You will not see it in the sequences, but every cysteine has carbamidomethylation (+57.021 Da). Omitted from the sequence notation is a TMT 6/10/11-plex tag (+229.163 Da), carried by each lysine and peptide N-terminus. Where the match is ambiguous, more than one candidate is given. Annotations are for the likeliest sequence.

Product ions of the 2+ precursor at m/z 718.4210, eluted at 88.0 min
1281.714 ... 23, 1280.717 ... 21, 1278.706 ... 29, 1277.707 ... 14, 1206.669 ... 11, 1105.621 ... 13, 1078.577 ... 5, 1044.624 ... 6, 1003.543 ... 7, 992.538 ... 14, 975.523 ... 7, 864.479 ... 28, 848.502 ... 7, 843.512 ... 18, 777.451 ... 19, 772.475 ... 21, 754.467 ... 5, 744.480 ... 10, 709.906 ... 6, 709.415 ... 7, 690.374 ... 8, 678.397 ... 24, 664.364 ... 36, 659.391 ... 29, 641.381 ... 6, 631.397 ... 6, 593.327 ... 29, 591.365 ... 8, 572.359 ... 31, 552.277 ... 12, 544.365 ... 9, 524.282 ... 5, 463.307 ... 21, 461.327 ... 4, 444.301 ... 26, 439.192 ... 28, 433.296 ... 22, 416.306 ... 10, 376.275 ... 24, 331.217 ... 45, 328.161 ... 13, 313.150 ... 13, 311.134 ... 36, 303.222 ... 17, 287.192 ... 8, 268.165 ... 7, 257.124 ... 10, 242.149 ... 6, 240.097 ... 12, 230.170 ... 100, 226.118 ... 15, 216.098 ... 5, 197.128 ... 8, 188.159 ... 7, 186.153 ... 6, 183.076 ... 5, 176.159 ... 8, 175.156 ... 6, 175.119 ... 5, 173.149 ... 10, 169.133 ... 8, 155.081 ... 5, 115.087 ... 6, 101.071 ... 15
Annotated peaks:
y1	376.275
y2	433.296
y3	593.327
y4	664.364
y5	777.451
y6	864.479
y7	992.538
y8	1105.621
b1	331.217
b2	444.301
b3	572.359
b4	659.391
b5	772.475
b6	843.512
b7	1003.543
b4-H2O	641.381
b5-H2O	754.467
a1	303.222
a2	416.306
a3	544.365
a4	631.397
a5	744.480
p-H2O(2+)	709.415
p-NH3(2+)	709.906
int(QS)	216.098
int(LQ)	242.149
imm Q	101.071
whole tag	230.170
Best hit: TLQSLACGK - very strong
Chemical formula: C56[13C]8H112N14[15N]2O18S
Monoisotopic mass: 1434.8270 Da
Share of listed intensity explained: 57%
Bonds covered: 8 of 8
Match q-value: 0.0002

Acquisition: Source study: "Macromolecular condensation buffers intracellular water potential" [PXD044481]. The sample material stems from Mus musculus. Recorded for this sample: material: primary lung fibroblasts; tmt channels: control, hypoosmotic, hyperosmotic, low temperature, high temperature (duplicates) mixed in one run. Digestion protease: trypsin. Mass spectrometer Q Exactive, fragmentation HCD.